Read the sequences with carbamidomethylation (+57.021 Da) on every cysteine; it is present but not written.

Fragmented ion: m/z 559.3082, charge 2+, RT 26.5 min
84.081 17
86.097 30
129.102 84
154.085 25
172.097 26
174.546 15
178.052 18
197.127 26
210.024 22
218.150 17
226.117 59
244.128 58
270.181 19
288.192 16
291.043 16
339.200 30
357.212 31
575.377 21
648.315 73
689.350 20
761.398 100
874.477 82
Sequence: DKILTAEEAK
How sure: 90%
Other contenders: none in contention
PTMs: none | Chemical formula: C48H84N12O18 | Calculated mass: 1116.6027 Da | Explained intensity: 72% | Cleavages seen: 4 of 9 | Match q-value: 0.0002 | Residues the ladder does not order: D1-K2, T5-E8, A9-K10
Annotation: {"218.150": "y2", "648.315": "y6", "761.398": "y7", "874.477": "y8", "244.128": "b2", "357.212": "b3", "129.102": "y1-H2O", "226.117": "b2-H2O", "339.200": "b3-H2O", "84.081": "imm. K-NH3", "86.097": "imm. L/I"}

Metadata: Sampled organism(s): Amycolatopsis mediterranei S699. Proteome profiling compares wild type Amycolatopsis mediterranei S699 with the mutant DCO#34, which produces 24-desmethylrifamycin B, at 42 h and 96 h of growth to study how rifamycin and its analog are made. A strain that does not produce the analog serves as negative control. Sample details: material: cells. Enzymatic digestion was performed using trypsin. These spectra were measured on Q Exactive.